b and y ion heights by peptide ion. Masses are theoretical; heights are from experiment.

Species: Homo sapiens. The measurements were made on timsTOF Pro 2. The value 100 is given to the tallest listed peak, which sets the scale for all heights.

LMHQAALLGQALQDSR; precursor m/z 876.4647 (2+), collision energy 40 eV
m/z: 1507.798 | I: 52 [y14] / m/z: 1490.778 | I: 45 [b14] / m/z: 1375.751 | I: 19 [b13] / m/z: 1370.739 | I: 9 [y13] / m/z: 1247.693 | I: 35 [b12] /
m/z: 1242.680 | I: 30 [y12] / m/z: 1171.643 | I: 56 [y11] / m/z: 1134.609 | I: 12 [b11] / m/z: 1100.606 | I: 46 [y10] / m/z: 1063.572 | I: 35 [b10] /
m/z: 987.522 | I: 9 [y9] / m/z: 935.513 | I: 10 [b9] / m/z: 878.492 | I: 39 [b8] / m/z: 874.438 | I: 100 [y8] / m/z: 817.416 | I: 11 [y7] /
m/z: 765.408 | I: 75 [b7] / m/z: 689.358 | I: 23 [y6] / m/z: 652.324 | I: 53 [b6] / m/z: 618.321 | I: 45 [y5] / m/z: 581.286 | I: 74 [b5] /
m/z: 510.249 | I: 78 [b4] / m/z: 505.237 | I: 10 [y4] / m/z: 382.191 | I: 61 [b3] / m/z: 262.151 | I: 53 [y2]

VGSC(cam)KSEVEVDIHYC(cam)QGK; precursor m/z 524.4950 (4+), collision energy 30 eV
m/z: 1248.568 | I: 12 [y10] / m/z: 1119.525 | I: 11 [y9] / m/z: 1020.457 | I: 10 [y8] / m/z: 905.430 | I: 10 [y7] / m/z: 792.346 | I: 35 [y6] /
m/z: 748.329 | I: 74 [b7] / m/z: 674.322 | I: 34 [y11²⁺] / m/z: 655.287 | I: 22 [y5] / m/z: 624.788 | I: 26 [y10²⁺] / m/z: 560.266 | I: 28 [y9²⁺] /
m/z: 510.732 | I: 100 [y8²⁺] / m/z: 492.223 | I: 45 [y4] / m/z: 396.677 | I: 53 [y6²⁺] / m/z: 332.193 | I: 14 [y3]

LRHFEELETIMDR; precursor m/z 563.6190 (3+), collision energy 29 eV
m/z: 1135.530 | I: 18 [y9] / m/z: 1054.532 | I: 19 [b8] / m/z: 1006.487 | I: 19 [y8] / m/z: 925.489 | I: 25 [b7] / m/z: 877.445 | I: 9 [y7] /
m/z: 812.405 | I: 40 [b6] / m/z: 764.361 | I: 31 [y6] / m/z: 683.362 | I: 19 [b5] / m/z: 635.318 | I: 100 [y5] / m/z: 554.320 | I: 20 [b4] /
m/z: 534.270 | I: 63 [y4] / m/z: 527.769 | I: 44 [b8²⁺] / m/z: 463.248 | I: 71 [b7²⁺] / m/z: 421.186 | I: 33 [y3] / m/z: 407.251 | I: 36 [b3] /
m/z: 406.706 | I: 71 [b6²⁺] / m/z: 342.185 | I: 70 [b5²⁺] / m/z: 270.192 | I: 31 [b2]

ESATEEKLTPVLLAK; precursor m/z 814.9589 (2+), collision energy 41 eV
m/z: 1411.768 | I: 9 [b13] / m/z: 1341.799 | I: 24 [y12] / m/z: 1298.684 | I: 24 [b12] / m/z: 1240.751 | I: 8 [y11] / m/z: 1185.600 | I: 35 [b11] /
m/z: 1111.708 | I: 63 [y10] / m/z: 989.479 | I: 21 [b9] / m/z: 982.666 | I: 28 [y9] / m/z: 888.431 | I: 66 [b8] / m/z: 854.571 | I: 66 [y8] /
m/z: 775.347 | I: 33 [b7] / m/z: 741.487 | I: 100 [y7] / m/z: 647.252 | I: 70 [b6] / m/z: 640.439 | I: 55 [y6] / m/z: 543.386 | I: 34 [y5] /
m/z: 518.209 | I: 8 [b5] / m/z: 444.318 | I: 43 [y4] / m/z: 389.167 | I: 18 [b4] / m/z: 331.234 | I: 97 [y3] / m/z: 288.119 | I: 22 [b3] /
m/z: 218.150 | I: 24 [y2]

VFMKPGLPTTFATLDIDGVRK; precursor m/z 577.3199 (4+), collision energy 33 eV
m/z: 1436.774 | I: 22 [y13] / m/z: 1234.679 | I: 20 [y11] / m/z: 1087.611 | I: 10 [y10] / m/z: 1016.573 | I: 55 [y9] / m/z: 915.526 | I: 27 [y8] /
m/z: 802.442 | I: 100 [y7] / m/z: 773.438 | I: 29 [b7] / m/z: 767.417 | I: 36 [y14²⁺] / m/z: 696.373 | I: 24 [b13²⁺] / m/z: 687.415 | I: 12 [y6] /
m/z: 668.367 | I: 22 [y12²⁺] / m/z: 574.331 | I: 51 [y5] / m/z: 508.790 | I: 35 [y9²⁺] / m/z: 459.304 | I: 92 [y4] / m/z: 402.282 | I: 47 [y3] /
m/z: 387.223 | I: 24 [b7²⁺] / m/z: 378.185 | I: 54 [b3] / m/z: 303.214 | I: 25 [y2]

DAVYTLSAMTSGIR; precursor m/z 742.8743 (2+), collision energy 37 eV
m/z: 1199.609 | I: 80 [y11] / m/z: 1036.546 | I: 37 [y10] / m/z: 822.414 | I: 17 [y8] / m/z: 735.382 | I: 100 [y7] / m/z: 533.304 | I: 13 [y5] /
m/z: 432.257 | I: 36 [y4] / m/z: 345.224 | I: 28 [y3] / m/z: 286.140 | I: 92 [b3]

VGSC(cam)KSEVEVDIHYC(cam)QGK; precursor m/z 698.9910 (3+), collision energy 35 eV
m/z: 1347.636 | I: 5 [y11] / m/z: 1303.620 | I: 29 [b12] / m/z: 1190.536 | I: 14 [b11] / m/z: 1119.525 | I: 23 [y9] / m/z: 1075.509 | I: 27 [b10] /
m/z: 1020.457 | I: 6 [y8] / m/z: 976.440 | I: 5 [b9] / m/z: 905.430 | I: 41 [y7] / m/z: 882.390 | I: 19 [b15²⁺] / m/z: 847.398 | I: 21 [b8] /
m/z: 846.406 | I: 5 [y14²⁺] / m/z: 792.346 | I: 25 [y6] / m/z: 782.359 | I: 22 [y13²⁺] / m/z: 748.329 | I: 23 [b7] / m/z: 738.843 | I: 16 [y12²⁺] /
m/z: 720.843 | I: 24 [b13²⁺] / m/z: 674.322 | I: 38 [y11²⁺] / m/z: 655.287 | I: 100 [y5] / m/z: 652.314 | I: 30 [b12²⁺] / m/z: 624.788 | I: 6 [y10²⁺] /
m/z: 619.287 | I: 14 [b6] / m/z: 595.772 | I: 6 [b11²⁺] / m/z: 560.266 | I: 29 [y9²⁺] / m/z: 532.255 | I: 8 [b5] / m/z: 510.732 | I: 47 [y8²⁺] /
m/z: 492.223 | I: 23 [y4] / m/z: 488.724 | I: 35 [b9²⁺] / m/z: 453.219 | I: 82 [y7²⁺] / m/z: 404.160 | I: 24 [b4] / m/z: 396.677 | I: 42 [y6²⁺] /
m/z: 332.193 | I: 12 [y3]

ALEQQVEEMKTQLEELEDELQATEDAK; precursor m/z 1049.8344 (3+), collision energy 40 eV
m/z: 1657.810 | I: 13 [b14] / m/z: 1619.728 | I: 3 [y14] / m/z: 1528.768 | I: 3 [b13] / m/z: 1501.195 | I: 3 [b26²⁺] / m/z: 1490.686 | I: 16 [y13] /
m/z: 1482.187 | I: 36 [y25²⁺] / m/z: 1465.677 | I: 7 [b25²⁺] / m/z: 1417.666 | I: 15 [y24²⁺] / m/z: 1415.683 | I: 6 [b12] / m/z: 1408.163 | I: 14 [b24²⁺] /
m/z: 1361.643 | I: 11 [y12] / m/z: 1353.637 | I: 18 [y23²⁺] / m/z: 1343.642 | I: 15 [b23²⁺] / m/z: 1293.118 | I: 15 [b22²⁺] / m/z: 1289.607 | I: 23 [y22²⁺] /
m/z: 1287.625 | I: 3 [b11] / m/z: 1257.599 | I: 33 [b21²⁺] / m/z: 1248.559 | I: 32 [y11] / m/z: 1240.073 | I: 27 [y21²⁺] / m/z: 1193.570 | I: 27 [b20²⁺] /
m/z: 1186.577 | I: 8 [b10] / m/z: 1175.552 | I: 15 [y20²⁺] / m/z: 1137.028 | I: 32 [b19²⁺] / m/z: 1119.516 | I: 18 [y10] / m/z: 1111.031 | I: 30 [y19²⁺] /
m/z: 1072.507 | I: 31 [b18²⁺] / m/z: 1058.482 | I: 16 [b9] / m/z: 1045.510 | I: 4 [y18²⁺] / m/z: 1014.993 | I: 15 [b17²⁺] / m/z: 1004.490 | I: 37 [y9] /
m/z: 981.463 | I: 13 [y17²⁺] / m/z: 950.472 | I: 13 [b16²⁺] / m/z: 930.939 | I: 3 [y16²⁺] / m/z: 927.442 | I: 25 [b8] / m/z: 893.930 | I: 56 [b15²⁺] /
m/z: 875.447 | I: 49 [y8] / m/z: 866.910 | I: 16 [y15²⁺] / m/z: 829.409 | I: 26 [b14²⁺] / m/z: 810.368 | I: 7 [y14²⁺] / m/z: 798.399 | I: 14 [b7] /
m/z: 764.887 | I: 8 [b13²⁺] / m/z: 762.363 | I: 34 [y7] / m/z: 745.846 | I: 9 [y13²⁺] / m/z: 708.345 | I: 33 [b12²⁺] / m/z: 681.325 | I: 14 [y12²⁺] /
m/z: 669.357 | I: 49 [b6] / m/z: 644.316 | I: 22 [b11²⁺] / m/z: 634.304 | I: 100 [y6] / m/z: 624.783 | I: 14 [y11²⁺] / m/z: 570.288 | I: 44 [b5] /
m/z: 563.267 | I: 66 [y5] / m/z: 560.262 | I: 11 [y10²⁺] / m/z: 462.219 | I: 52 [y4] / m/z: 442.230 | I: 27 [b4] / m/z: 438.227 | I: 4 [y8²⁺] /
m/z: 333.177 | I: 40 [y3] / m/z: 314.171 | I: 29 [b3] / m/z: 218.150 | I: 10 [y2]

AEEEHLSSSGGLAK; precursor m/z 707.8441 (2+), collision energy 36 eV
m/z: 1268.575 | I: 28 [b13] / m/z: 1214.601 | I: 11 [y12] / m/z: 1197.538 | I: 10 [b12] / m/z: 1085.559 | I: 11 [y11] / m/z: 1084.454 | I: 27 [b11] /
m/z: 1027.433 | I: 18 [b10] / m/z: 970.411 | I: 7 [b9] / m/z: 956.516 | I: 21 [y10] / m/z: 883.379 | I: 21 [b8] / m/z: 819.457 | I: 41 [y9] /
m/z: 796.347 | I: 18 [b7] / m/z: 709.315 | I: 27 [b6] / m/z: 706.373 | I: 100 [y8] / m/z: 619.341 | I: 28 [y7] / m/z: 596.231 | I: 69 [b5] /
m/z: 532.309 | I: 15 [y6] / m/z: 459.172 | I: 36 [b4] / m/z: 445.277 | I: 21 [y5] / m/z: 388.255 | I: 19 [y4] / m/z: 330.130 | I: 25 [b3] /
m/z: 218.150 | I: 14 [y2]

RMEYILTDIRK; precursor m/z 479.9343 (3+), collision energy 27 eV
m/z: 806.423 | I: 73 [b6] / m/z: 745.457 | I: 44 [y6] / m/z: 693.339 | I: 51 [b5] / m/z: 632.373 | I: 55 [y5] / m/z: 580.255 | I: 53 [b4] /
m/z: 531.325 | I: 26 [y4] / m/z: 417.191 | I: 100 [b3] / m/z: 416.298 | I: 69 [y3] / m/z: 373.232 | I: 25 [y6²⁺] / m/z: 316.690 | I: 11 [y5²⁺] /
m/z: 303.214 | I: 49 [y2]